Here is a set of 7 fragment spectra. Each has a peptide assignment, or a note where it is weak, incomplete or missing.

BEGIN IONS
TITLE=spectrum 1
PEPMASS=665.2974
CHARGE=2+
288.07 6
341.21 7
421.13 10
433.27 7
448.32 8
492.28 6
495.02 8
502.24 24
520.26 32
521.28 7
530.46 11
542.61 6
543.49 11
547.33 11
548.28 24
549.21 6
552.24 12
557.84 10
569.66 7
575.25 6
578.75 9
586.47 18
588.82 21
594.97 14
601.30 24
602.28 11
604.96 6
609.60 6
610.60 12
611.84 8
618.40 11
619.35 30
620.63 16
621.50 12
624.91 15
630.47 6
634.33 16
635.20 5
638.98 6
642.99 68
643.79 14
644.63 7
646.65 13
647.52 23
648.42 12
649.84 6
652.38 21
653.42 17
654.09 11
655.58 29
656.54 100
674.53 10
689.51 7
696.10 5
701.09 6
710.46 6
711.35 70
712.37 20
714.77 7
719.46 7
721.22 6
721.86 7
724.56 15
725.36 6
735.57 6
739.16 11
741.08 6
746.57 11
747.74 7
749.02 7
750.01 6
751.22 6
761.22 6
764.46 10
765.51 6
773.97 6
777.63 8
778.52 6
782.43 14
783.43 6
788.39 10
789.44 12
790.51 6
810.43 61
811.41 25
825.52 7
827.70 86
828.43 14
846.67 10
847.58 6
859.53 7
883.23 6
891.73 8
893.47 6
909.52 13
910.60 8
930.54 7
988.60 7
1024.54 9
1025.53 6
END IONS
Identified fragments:
| m/z | ion |
|---|---|
| 433.27 | y4 |
| 548.28 | y5 |
| 711.35 | y6 |
| 810.43 | y7 |
| 909.52 | y8 |
| 1024.54 | y9 |
| 586.47 | y10(2+) |
| 421.13 | b4 |
| 520.26 | b5 |
| 619.35 | b6 |
| 782.43 | b7 |
| 502.24 | b5-H2O |
| 601.30 | b6-H2O |
| 764.46 | b7-H2O |
| 492.28 | a5 |
| 656.54 | precursor-H2O(2+) |
| 521.28 | b5+i |
| 549.21 | y5+i |
| 602.28 | b6-H2O+i |
| 712.37 | y6+i |
| 765.51 | b7-H2O+i |
| 783.43 | b7+i |
| 811.41 | y7+i |
| 910.60 | y8+i |
| 1025.53 | y9+i |
Best hit: GTFDVVYDNN(+0.98)GK
Confidence: 75%
Other possibilities: GTFDVVYDN(+0.98)NGK (20%)
Too few site-determining ions to place the modification firmly.

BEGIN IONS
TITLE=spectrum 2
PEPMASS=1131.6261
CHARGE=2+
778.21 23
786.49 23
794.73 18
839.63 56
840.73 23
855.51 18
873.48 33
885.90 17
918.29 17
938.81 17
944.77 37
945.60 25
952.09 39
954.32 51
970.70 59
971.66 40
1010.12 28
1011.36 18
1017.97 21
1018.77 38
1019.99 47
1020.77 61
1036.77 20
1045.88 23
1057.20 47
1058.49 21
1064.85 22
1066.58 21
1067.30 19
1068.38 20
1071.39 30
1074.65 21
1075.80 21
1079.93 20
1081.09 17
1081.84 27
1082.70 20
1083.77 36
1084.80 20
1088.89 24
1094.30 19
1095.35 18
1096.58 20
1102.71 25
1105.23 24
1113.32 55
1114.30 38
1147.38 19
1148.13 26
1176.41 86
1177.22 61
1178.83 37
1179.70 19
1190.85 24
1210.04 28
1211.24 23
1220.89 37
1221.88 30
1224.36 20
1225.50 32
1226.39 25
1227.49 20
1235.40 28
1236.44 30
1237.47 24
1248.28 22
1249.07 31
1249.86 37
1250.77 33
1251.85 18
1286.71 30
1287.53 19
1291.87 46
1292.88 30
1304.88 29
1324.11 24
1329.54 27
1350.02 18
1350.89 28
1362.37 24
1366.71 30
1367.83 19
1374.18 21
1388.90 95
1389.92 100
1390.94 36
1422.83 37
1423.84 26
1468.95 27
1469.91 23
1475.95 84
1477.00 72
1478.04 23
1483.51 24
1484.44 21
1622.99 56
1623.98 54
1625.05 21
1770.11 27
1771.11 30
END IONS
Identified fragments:
| m/z | ion |
|---|---|
| 839.63 | y7 |
| 970.70 | y8 |
| 1083.77 | y9 |
| 1220.89 | y10 |
| 1291.87 | y11 |
| 1388.90 | y12 |
| 1475.95 | y13 |
| 1622.99 | y14 |
| 1770.11 | y15 |
| 954.32 | y16(2+) |
| 1074.65 | y19(2+) |
| 786.49 | b7 |
| 873.48 | b8 |
| 1178.83 | b11 |
| 1422.83 | b13 |
| 855.51 | b8-H2O |
| 840.73 | y7+i |
| 971.66 | y8+i |
| 1084.80 | y9+i |
| 1179.70 | b11+i |
| 1221.88 | y10+i |
| 1292.88 | y11+i |
| 1389.92 | y12+i |
| 1423.84 | b13+i |
| 1477.00 | y13+i |
| 1623.98 | y14+i |
| 1771.11 | y15+i |
Best hit: LLGAHFFSPAHIMPLLEIVR selected as M+1
Confidence: 99%
Other possibilities: none found

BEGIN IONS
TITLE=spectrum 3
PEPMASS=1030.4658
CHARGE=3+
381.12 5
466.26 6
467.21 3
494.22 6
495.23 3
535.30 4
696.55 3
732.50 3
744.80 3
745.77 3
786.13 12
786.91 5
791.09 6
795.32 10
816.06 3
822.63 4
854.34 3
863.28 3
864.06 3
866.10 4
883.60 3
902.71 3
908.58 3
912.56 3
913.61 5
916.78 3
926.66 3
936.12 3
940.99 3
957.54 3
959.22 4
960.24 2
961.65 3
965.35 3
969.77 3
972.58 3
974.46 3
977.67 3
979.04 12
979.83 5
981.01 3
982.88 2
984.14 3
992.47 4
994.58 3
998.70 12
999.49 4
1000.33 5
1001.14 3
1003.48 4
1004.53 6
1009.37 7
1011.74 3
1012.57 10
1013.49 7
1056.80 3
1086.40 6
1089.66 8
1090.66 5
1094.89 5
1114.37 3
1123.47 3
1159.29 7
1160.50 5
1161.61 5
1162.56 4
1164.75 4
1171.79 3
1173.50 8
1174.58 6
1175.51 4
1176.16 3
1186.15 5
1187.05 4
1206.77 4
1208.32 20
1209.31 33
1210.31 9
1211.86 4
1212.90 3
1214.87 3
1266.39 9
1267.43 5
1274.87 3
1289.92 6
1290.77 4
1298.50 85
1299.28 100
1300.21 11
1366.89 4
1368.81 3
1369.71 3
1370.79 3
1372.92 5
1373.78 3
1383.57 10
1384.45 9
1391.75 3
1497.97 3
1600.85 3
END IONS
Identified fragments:
| m/z | ion |
|---|---|
| 535.30 | y5 |
| 1089.66 | y11 |
| 912.56 | y17(2+) |
| 998.70 | y19(2+) |
| 1298.50 | y25(2+) |
| 1383.57 | y27(2+) |
| 381.12 | b3 |
| 494.22 | b4 |
| 979.04 | b9 |
| 1266.39 | b12 |
| 1090.66 | y11+i |
| 1267.43 | b12+i |
Best hit: YC(+57.02)GIPSSN(+0.98)VDGDM(+15.99)KC(+57.02)DLAGPLSSLPAGYK
Confidence: 60%
Other possibilities: YC(+57.02)GIPSSNVDGDM(+15.99)KC(+57.02)DLAGPLSSLPAGYK selected as M+1 (25%); another sequence or form (15%)
A deamidated peptide is hard to tell from a heavier isotope of the unmodified one.

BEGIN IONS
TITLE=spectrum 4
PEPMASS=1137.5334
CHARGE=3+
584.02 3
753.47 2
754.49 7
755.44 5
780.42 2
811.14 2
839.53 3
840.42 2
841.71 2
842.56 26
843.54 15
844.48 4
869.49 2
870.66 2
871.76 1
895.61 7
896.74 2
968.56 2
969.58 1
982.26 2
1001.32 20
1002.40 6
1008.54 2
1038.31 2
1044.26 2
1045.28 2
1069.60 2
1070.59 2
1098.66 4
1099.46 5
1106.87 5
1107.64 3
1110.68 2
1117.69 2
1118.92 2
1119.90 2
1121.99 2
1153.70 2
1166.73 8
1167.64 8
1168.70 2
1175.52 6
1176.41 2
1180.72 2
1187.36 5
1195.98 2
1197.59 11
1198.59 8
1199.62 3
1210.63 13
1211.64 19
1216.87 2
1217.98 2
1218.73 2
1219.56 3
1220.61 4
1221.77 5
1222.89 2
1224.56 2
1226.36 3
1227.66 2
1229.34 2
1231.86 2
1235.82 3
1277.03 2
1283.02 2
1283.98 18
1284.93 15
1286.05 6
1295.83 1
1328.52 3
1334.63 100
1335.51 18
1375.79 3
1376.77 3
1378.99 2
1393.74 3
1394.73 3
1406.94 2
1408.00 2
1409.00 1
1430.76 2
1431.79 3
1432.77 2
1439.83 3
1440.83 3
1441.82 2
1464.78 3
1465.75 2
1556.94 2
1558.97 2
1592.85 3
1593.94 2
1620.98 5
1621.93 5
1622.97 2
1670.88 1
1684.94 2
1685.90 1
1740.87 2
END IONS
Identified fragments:
| m/z | ion |
|---|---|
| 754.49 | y7 |
| 1166.73 | y11 |
| 584.02 | y11(2+) |
| 1439.83 | y14 |
| 1008.54 | y19(2+) |
| 1106.87 | y21(2+) |
| 839.53 | b6 |
| 1197.59 | b9 |
| 1393.74 | b11 |
| 1464.78 | b12 |
| 1592.85 | b13 |
| 1375.79 | b11-H2O |
| 840.42 | b6+i |
| 1198.59 | b9+i |
| 1394.73 | b11+i |
| 1440.83 | y14+i |
| 1465.75 | b12+i |
| 1593.94 | b13+i |
Best hit: DRYAFWETQPVAQFTEGSEPAEDGPIDKPK selected as M+2
Confidence: 80%
Other possibilities: DRYAFWETQ(+0.98)PVAQFTEGSEPAEDGPIDKPK selected as M+1 (5%); another sequence or form (15%)
A deamidated peptide is hard to tell from a heavier isotope of the unmodified one.

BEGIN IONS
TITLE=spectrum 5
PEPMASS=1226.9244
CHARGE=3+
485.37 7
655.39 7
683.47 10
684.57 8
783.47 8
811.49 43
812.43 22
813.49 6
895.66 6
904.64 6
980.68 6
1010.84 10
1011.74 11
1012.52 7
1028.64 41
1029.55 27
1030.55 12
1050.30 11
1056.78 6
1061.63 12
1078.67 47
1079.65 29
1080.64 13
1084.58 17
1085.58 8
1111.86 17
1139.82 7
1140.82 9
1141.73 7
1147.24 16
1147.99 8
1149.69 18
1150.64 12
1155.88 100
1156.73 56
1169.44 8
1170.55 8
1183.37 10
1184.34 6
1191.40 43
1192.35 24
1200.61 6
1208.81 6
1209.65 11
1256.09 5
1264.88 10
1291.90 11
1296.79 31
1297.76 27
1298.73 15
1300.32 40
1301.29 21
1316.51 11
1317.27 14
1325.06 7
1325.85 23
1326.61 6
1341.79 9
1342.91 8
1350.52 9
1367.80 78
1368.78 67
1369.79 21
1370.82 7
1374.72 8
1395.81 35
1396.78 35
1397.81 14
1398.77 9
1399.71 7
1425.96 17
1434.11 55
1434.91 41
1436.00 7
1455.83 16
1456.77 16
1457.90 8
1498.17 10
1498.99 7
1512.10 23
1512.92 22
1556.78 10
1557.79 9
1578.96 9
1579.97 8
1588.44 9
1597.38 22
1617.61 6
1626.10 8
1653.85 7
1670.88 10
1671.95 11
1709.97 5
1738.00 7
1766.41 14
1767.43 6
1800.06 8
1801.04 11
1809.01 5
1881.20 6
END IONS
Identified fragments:
| m/z | ion |
|---|---|
| 485.37 | y5 |
| 1028.64 | y10 |
| 1341.79 | y13 |
| 1398.77 | y14 |
| 1455.83 | y15 |
| 1556.78 | y16 |
| 1670.88 | y17 |
| 1050.30 | y22(2+) |
| 1155.88 | y24(2+) |
| 1191.40 | y25(2+) |
| 1350.52 | y28(2+) |
| 1434.11 | y30(2+) |
| 1498.17 | y31(2+) |
| 683.47 | b7 |
| 811.49 | b8 |
| 1078.67 | b11 |
| 1149.69 | b12 |
| 1296.79 | b13 |
| 1367.80 | b14 |
| 1738.00 | b18 |
| 1809.01 | b19 |
| 1140.82 | b24(2+) |
| 1169.44 | b25(2+) |
| 1325.85 | b28(2+) |
| 1597.38 | b33(2+) |
| 1626.10 | b34(2+) |
| 1766.41 | b37(2+) |
| 1208.81 | y12-H2O |
| 1209.65 | y12-NH3 |
| 1653.85 | y17-NH3 |
| 1147.24 | y24-H2O(2+) |
| 1588.44 | b33-H2O(2+) |
| 783.47 | a8 |
| 1061.63 | b22(2+) or b11-NH3 |
| 812.43 | b8+i |
| 1029.55 | y10+i |
| 1079.65 | b11+i |
| 1150.64 | b12+i |
| 1297.76 | b13+i |
| 1342.91 | y13+i |
| 1368.78 | b14+i |
| 1399.71 | y14+i |
| 1456.77 | y15+i |
| 1557.79 | y16+i |
| 1671.95 | y17+i |
Best hit: RGESGPVQPAVAFAPN(+0.98)GTAAQNTGGDPTPNC(+57.02)ATGPAIK selected as M+1
Confidence: 60%
Other possibilities: RGESGPVQPAVAFAPNGTAAQN(+0.98)TGGDPTPNC(+57.02)ATGPAIK selected as M+1 (15%); RGESGPVQPAVAFAPNGTAAQNTGGDPTPN(+0.98)C(+57.02)ATGPAIK selected as M+1 (5%); another sequence or form (20%)

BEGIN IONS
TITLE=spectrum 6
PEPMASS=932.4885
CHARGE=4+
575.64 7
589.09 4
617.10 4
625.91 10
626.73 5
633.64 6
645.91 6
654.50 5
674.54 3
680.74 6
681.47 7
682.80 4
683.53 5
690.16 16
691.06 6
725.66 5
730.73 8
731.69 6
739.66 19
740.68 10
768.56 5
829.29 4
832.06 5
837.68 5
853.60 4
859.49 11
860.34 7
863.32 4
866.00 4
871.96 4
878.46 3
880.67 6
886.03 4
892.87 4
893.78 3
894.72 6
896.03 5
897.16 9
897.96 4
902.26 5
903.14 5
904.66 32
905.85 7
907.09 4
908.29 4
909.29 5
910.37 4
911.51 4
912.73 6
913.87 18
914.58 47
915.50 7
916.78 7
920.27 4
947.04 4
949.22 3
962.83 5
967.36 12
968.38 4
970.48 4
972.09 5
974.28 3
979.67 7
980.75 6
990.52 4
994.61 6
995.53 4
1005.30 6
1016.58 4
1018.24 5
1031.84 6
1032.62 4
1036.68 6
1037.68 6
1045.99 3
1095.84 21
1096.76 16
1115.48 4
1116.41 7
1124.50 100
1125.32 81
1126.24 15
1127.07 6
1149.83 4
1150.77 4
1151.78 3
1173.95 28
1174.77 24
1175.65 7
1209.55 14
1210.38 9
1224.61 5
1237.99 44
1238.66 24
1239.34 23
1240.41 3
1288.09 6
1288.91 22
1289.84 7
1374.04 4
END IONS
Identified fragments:
| m/z | ion |
|---|---|
| 859.49 | y7 |
| 967.36 | y16(2+) |
| 1124.50 | y19(2+) |
| 1173.95 | y20(2+) |
| 1209.55 | y21(2+) |
| 1237.99 | y22(2+) |
| 1288.91 | y23(2+) |
| 979.67 | b10 |
| 1036.68 | b11 |
| 625.91 | b13(2+) |
| 690.16 | b15(2+) |
| 739.66 | b16(2+) |
| 1095.84 | y30(3+) or y18(2+) |
| 860.34 | y7+i |
Best hit: TANGPRVAIVGITGAVGQEFLTVLTERN(+0.98)FPYSSMK selected as M+2
Confidence: 85%
Other possibilities: another sequence or form (15%)

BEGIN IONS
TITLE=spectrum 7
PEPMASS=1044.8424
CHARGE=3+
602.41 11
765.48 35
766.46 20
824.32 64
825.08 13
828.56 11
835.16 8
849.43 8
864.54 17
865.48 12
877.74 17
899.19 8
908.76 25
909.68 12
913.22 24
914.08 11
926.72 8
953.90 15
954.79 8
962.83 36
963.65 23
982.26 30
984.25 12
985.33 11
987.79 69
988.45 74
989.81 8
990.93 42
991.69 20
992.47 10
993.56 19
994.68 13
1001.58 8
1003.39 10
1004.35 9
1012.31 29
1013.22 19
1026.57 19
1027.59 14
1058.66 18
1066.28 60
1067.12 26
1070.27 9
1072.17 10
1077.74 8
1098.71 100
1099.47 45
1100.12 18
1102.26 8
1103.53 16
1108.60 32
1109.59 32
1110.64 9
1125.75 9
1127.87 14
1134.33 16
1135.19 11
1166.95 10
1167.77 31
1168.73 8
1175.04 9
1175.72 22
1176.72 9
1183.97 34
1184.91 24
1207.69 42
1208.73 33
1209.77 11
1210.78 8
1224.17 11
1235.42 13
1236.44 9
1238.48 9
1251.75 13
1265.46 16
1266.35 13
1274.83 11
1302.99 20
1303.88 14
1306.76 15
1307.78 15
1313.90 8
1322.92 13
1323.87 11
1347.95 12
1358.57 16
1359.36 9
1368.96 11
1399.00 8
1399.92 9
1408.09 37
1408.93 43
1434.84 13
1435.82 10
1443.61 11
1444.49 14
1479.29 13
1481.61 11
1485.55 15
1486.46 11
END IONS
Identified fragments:
| m/z | ion |
|---|---|
| 602.41 | y6 |
| 765.48 | y7 |
| 864.54 | y8 |
| 993.56 | y9 |
| 1108.60 | y10 |
| 1207.69 | y11 |
| 1306.76 | y12 |
| 1434.84 | y13 |
| 1103.53 | y20(2+) |
| 1167.77 | y22(2+) |
| 1224.17 | y23(2+) |
| 1274.83 | y24(2+) |
| 1368.96 | y26(2+) |
| 1481.61 | y28(2+) |
| 1098.71 | b12 |
| 849.43 | b17(2+) |
| 962.83 | b19(2+) |
| 1070.27 | b21(2+) |
| 1183.97 | b23(2+) |
| 1408.09 | b27(2+) |
| 1479.29 | b29(2+) |
| 766.46 | y7+i |
| 865.48 | y8+i |
| 994.68 | y9+i |
| 1208.73 | y11+i |
| 1307.78 | y12+i |
| 1435.82 | y13+i |
Best hit: GLPQMGTLGAGN(+0.98)HYAEVQVVDEVYDAVAAR selected as M+1
Confidence: 90%
Other possibilities: none found

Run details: The sample was taken from Chlamydomonas reinhardtii. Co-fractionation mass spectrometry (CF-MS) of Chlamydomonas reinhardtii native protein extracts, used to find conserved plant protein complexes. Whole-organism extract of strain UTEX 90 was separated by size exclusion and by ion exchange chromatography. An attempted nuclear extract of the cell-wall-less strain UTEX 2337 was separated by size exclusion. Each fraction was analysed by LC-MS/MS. Sample details: run type: fraction series; strain: UTEX 2337 (cell wall-less); material: whole cells; extract: nuclear extract (CelLytic PN kit); method: size exclusion fractionation (BioSep-SEC-s4000), Orbitrap Fusion; fraction: 34. The proteins had been digested by trypsin. Low-resolution MS/MS; allow 0.5 m/z on fragment masses.